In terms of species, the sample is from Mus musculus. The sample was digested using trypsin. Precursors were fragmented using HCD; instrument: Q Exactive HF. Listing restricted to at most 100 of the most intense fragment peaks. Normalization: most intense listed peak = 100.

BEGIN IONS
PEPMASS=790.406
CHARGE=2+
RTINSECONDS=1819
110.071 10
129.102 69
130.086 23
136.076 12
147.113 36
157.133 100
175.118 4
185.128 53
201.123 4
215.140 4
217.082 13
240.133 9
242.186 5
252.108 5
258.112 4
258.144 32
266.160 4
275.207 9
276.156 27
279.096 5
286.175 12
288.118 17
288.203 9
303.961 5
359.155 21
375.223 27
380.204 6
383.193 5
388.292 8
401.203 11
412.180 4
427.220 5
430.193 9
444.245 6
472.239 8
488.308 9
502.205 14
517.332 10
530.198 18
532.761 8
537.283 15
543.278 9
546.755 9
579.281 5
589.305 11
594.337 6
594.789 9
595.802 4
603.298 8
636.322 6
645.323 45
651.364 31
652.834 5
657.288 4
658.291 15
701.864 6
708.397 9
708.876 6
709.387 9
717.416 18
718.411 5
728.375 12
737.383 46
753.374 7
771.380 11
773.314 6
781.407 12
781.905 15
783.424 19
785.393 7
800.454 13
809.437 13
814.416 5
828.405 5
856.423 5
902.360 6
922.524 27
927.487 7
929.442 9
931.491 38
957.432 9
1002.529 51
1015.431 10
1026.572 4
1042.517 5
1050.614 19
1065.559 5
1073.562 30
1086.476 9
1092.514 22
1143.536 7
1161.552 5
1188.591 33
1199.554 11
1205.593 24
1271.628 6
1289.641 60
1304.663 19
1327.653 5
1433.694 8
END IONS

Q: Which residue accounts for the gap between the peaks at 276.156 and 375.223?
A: Between the peaks lies a gap of 99.067, matching valine (V), for which the residue mass is 99.068.

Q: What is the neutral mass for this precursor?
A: Neutral mass = 2 × (m/z − 1.00728) = 1578.797 Da.

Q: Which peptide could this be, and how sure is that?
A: YDGGHKLTGYIVEK (secure, 99%)

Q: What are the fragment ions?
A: y1 (147.113) | y2 (276.156) | y3 (375.223) | y4 (488.308) | y5 (651.364) | y6 (708.397) | y7 (809.437) | y8 (922.524) | y9 (1050.614) | y10++ (594.337) | y13++ (708.876) | b2 (279.096) | b5 (530.198) | b6 (658.291) | b7 (771.380) | b9 (929.442) | b10 (1092.514) | b10++ (546.755) | b11 (1205.593) | b11++ (603.298) | b12 (1304.663) | b12++ (652.834) | b13 (1433.694) | y1-H2O (129.102) | y1-NH3 (130.086) | y2-H2O (258.144) | b7-H2O (753.374) | b11-NH3++ (594.789) | a5 (502.205) | precursor-H2O++ (781.407) | precursor-NH3++ (781.905) | GGH internal (252.108) | GGHK internal (380.204) | immonium H (110.071) | immonium Y (136.076)

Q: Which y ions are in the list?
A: y1, y2, y3, y4, y5, y6, y7, y8, y9, y10 and y13.